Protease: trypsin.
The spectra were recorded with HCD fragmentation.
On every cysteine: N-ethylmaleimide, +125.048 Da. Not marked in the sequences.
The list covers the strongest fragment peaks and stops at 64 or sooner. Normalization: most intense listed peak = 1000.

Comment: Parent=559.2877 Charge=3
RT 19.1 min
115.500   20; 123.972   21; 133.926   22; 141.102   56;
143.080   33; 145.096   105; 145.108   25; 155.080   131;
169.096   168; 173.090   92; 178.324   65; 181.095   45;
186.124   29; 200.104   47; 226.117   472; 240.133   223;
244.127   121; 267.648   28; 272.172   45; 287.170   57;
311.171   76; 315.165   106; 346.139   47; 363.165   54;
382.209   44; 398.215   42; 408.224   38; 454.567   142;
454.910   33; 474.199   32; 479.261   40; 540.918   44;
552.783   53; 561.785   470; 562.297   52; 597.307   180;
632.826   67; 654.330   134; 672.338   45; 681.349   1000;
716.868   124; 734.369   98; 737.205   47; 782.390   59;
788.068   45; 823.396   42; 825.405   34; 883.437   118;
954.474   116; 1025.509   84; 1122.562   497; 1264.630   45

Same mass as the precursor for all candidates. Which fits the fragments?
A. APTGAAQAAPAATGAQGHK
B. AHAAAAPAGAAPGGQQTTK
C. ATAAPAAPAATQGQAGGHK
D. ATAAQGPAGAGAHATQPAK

ATAAPAAPAATQGQAGGHK, candidate C. For the b and y ions, the match counts are 2 for A, 1 for B, 16 for C and 6 for D.

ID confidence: 99%
Assignments:
internal AP-CO 141.102
internal AA 143.080
a2 145.096
b2-H2O 155.080
internal AP 169.096
b2 173.090
internal QA 200.104
b3-H2O 226.117
internal AAP 240.133
b3 244.127
a4 287.170
internal AAPA 311.171
b4 315.165
y4 398.215
internal PAAPA 408.224
internal PAAPAA 479.261
y12-H2O++ 552.783
y12++ 561.785
y6 597.307
y14++ 632.826
y7 654.330
y15-H2O++ 672.338
y15++ 681.349
y16++ 716.868
y8 782.390
y9 883.437
y10 954.474
y11 1025.509
y12 1122.562
y14 1264.630